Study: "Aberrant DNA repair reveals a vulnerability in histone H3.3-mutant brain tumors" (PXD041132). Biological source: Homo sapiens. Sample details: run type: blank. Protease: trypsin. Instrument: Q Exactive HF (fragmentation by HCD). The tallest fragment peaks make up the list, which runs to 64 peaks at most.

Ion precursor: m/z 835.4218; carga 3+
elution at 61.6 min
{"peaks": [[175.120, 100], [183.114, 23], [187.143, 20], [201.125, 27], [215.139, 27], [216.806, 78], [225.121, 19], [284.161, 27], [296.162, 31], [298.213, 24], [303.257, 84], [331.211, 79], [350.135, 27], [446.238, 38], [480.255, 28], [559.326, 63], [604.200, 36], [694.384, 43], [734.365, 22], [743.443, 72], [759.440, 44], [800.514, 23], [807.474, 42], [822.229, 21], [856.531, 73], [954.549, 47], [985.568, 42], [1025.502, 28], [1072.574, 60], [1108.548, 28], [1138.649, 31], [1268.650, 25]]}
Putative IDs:
1. ITSAPDM[+15.9949]EDILTESEIK[+56.0262]LDGVR, probability 40%
Neutral mass: 2503.244 Da
Ion assignments: y1 +R = 175.120, y3 +GV = 331.211, y4 +D = 446.238, y5 +L = 559.326, y6 +K[+56.0262] = 743.443, y7 +I = 856.531, y8 +E = 985.568, b2 +IT = 215.139, b3-H2O = 284.161, a2 = 187.143, int. IK[+56.0262] = 298.213